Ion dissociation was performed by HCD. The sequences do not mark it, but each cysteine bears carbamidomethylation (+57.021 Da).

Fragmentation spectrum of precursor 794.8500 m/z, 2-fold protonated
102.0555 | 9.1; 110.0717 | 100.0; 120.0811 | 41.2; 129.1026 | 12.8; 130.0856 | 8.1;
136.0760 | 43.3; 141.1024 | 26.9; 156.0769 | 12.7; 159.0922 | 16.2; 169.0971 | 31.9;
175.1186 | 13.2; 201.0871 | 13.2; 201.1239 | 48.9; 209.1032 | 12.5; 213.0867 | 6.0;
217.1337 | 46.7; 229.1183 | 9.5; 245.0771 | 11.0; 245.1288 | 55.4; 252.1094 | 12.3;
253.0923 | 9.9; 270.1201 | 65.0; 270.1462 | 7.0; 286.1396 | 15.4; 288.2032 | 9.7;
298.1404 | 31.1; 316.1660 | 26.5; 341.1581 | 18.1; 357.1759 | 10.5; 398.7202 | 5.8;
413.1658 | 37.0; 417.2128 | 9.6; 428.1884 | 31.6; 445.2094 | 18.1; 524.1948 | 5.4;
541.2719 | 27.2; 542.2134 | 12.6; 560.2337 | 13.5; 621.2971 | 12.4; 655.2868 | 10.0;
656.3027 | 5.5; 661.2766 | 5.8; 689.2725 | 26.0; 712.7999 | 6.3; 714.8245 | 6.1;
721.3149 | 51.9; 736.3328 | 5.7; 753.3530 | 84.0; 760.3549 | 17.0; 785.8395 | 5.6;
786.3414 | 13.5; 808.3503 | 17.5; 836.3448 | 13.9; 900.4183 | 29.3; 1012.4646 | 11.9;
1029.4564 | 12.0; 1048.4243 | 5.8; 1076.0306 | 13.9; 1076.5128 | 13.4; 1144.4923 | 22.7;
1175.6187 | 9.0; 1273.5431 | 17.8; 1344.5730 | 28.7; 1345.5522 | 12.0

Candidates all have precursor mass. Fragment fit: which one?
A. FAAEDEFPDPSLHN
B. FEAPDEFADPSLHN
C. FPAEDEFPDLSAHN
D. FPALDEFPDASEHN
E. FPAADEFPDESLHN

It is C, FPAEDEFPDLSAHN. Matching the b and y ions to the spectrum gives 2 for A, 10 for B, 19 for C, 6 for D and 6 for E.

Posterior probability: 99%
Labelled peaks:
- y2, 270.1201
- y3, 341.1581
- y4, 428.1884
- y5, 541.2719
- y6, 656.3027
- y7, 753.3530
- y8, 900.4183
- y9, 1029.4564
- y10, 1144.4923
- y11, 1273.5431
- y12, 1344.5730
- y13^2, 721.3149
- b2, 245.1288
- b3, 316.1660
- b4, 445.2094
- b5, 560.2337
- b6, 689.2725
- b7, 836.3448
- b9, 1048.4243
- y2-H2O, 252.1094
- y2-NH3, 253.0923
- y7-NH3, 736.3328
- y13-NH3^2, 712.7999
- a2, 217.1337
- a4, 417.2128
- a7, 808.3503
- p-H2O^2, 785.8395
- p-NH3^2, 786.3414
- int(PA-CO), 141.1024
- int(PA), 169.0971
- int(AE), 201.0871
- int(LS), 201.1239
- int(AH), 209.1032
- int(PD), 213.0867
- int(DL), 229.1183
- int(ED), 245.0771
- int(PAE), 298.1404
- int(PAED), 413.1658
- int(PAEDE), 542.2134
- int(PDLSAH), 621.2971
- immonium E, 102.0555
- immonium H, 110.0717
- immonium F, 120.0811